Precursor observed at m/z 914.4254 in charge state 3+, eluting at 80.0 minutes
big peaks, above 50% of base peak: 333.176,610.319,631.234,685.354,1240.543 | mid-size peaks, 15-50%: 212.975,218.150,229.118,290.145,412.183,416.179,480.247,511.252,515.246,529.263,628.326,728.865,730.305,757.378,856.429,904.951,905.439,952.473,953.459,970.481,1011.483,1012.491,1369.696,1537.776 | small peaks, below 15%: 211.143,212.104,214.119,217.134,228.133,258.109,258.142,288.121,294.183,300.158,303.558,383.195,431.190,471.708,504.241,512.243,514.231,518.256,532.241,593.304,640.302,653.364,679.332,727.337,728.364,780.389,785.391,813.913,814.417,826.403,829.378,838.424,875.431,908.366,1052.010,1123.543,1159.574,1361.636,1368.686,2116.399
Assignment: IDATQVEVNPFGETPEGQVVC[+47.9847]FDAK, probability 0.90
Mods: trioxidation on C21
Precursor error: +0.2 ppm
Matched intensity: 55%
Cleavages seen: 14 of 24
Residues whose order the peaks leave open: I1-D2, T4-Q5, P10-T14, P15-Q18, A24-K25
Fragment ions: NP internal (212.104) | VN internal (214.119) | y2 (218.150) | QV internal (228.133) | b2 (229.118) | DAT internal (288.121) | b3 (300.158) | y3 (333.176) | b4-H2O (383.195) | PEGQ internal (412.183) | DATQ internal (416.179) | PFGE internal (431.190) | y4 (480.247) | b5-H2O (511.252) | b5-NH3 (512.243) | b5 (529.263) | PFGET internal (532.241) | b6-H2O (610.319) | b6 (628.326) | y5 (631.234) | y6 (730.305) | b7 (757.378) | y7 (829.378) | b8-H2O (838.424) | b8 (856.429) | b9-H2O (952.473) | b9-NH3 (953.459) | b9 (970.481) | y11 (1240.543)

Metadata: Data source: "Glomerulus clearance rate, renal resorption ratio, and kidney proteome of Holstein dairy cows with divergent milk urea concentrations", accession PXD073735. Derived from Bos taurus. Sample conditions: strain: German Holstein; material: kidney cortex and medulla; medium: total mixed ration, 15% crude protein. The peptides come from proteins digested with trypsin. Instrument: Q Exactive HF.